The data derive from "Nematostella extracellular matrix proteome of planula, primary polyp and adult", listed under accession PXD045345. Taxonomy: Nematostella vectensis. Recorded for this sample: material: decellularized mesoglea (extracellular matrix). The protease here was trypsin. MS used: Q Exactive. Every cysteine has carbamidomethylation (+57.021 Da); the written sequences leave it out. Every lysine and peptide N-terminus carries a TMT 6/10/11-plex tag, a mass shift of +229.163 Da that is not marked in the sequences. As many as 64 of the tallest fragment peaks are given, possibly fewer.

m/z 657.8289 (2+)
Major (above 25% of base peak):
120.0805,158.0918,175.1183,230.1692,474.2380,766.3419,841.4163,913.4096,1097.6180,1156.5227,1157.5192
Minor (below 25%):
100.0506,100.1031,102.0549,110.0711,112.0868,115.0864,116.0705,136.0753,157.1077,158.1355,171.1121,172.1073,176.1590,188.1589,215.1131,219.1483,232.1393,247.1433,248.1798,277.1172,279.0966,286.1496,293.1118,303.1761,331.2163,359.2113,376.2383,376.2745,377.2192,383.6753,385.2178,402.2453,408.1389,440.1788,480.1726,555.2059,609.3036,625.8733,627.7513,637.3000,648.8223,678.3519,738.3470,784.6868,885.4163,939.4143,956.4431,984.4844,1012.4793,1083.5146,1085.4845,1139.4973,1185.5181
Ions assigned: 102.0549 (imm(E)), 112.0868 (imm(R-NH3)), 120.0805 (imm(F)), 136.0753 (imm(Y)), 157.1077 (y1-H2O), 158.0918 (y1-NH3), 171.1121 (internal-VA), 175.1183 (y1), 215.1131 (y2-NH3), 219.1483 (internal-FV-CO), 230.1692 (whole tag), 232.1393 (y2), 247.1433 (internal-FV), 277.1172 (internal-EF), 279.0966 (internal-DY), 286.1496 (y3-NH3), 293.1118 (internal-YE), 303.1761 (y3), 331.2163 (a1), 359.2113 (b1), 385.2178 (y4-NH3), 402.2453 (y4), 408.1389 (internal-DYE), 440.1788 (internal-YEF), 474.2380 (b2), 555.2059 (internal-DYEF), 609.3036 (a3), 637.3000 (b3), 648.8223 (p-H2O²⁺), 678.3519 (y6), 738.3470 (a4), 766.3419 (b4), 841.4163 (y7), 885.4163 (a5), 913.4096 (b5), 939.4143 (y8-NH3), 956.4431 (y8), 984.4844 (a6), 1012.4793 (b6), 1083.5146 (b7)
Candidate peptides:
  EDYEFVAGR (prob. 99%)
Modifications: only the fixed ones
Calculated mass: 1313.6455 Da
Precursor error: -1.7 ppm
Backbone bonds with an ion: 8 of 8
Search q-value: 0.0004
From protein: Cytosol aminopeptidase domain-containing protein (NEMVEDRAFT_v1g189660, A7SGM8)
Protein's organism: Nematostella vectensis
Residues the ladder does not order: none